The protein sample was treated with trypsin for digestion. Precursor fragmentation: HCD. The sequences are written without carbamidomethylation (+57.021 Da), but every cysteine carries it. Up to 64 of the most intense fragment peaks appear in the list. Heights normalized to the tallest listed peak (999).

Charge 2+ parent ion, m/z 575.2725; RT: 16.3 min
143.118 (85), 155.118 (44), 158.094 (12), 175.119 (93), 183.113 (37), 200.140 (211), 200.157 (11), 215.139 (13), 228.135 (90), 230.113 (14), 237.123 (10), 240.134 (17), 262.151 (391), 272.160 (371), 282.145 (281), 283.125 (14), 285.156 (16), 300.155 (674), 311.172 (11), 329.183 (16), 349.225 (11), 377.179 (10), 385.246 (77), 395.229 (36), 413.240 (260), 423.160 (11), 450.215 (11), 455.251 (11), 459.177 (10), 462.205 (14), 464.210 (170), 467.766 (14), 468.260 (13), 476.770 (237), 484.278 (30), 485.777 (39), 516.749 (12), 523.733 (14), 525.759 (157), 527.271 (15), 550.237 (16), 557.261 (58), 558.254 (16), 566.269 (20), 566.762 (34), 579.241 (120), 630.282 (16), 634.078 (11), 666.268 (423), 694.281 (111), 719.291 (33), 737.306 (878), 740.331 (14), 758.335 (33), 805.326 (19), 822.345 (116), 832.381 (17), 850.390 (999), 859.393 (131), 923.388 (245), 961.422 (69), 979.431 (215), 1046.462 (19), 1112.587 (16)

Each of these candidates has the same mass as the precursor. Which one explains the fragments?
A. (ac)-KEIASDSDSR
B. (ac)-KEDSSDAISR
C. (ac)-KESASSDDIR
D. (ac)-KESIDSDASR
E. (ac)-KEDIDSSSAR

Option A.

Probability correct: 95%
Annotation:
850.390 y_8
737.306 y_7
300.155 b_2
666.268 y_6
262.151 y_2
272.160 a_2
282.145 b_2-H2O
413.240 b_3
979.431 y_9
464.210 y_4
579.241 y_5
175.119 y_1
143.118 a_1
385.246 a_3
961.422 y_9-H2O
395.229 b_3-H2O
566.762 precursor-NH3^2
719.291 y_7-H2O
484.278 b_4
566.269 precursor-H2O^2
832.381 y_8-H2O
158.094 y_1-NH3
377.179 y_3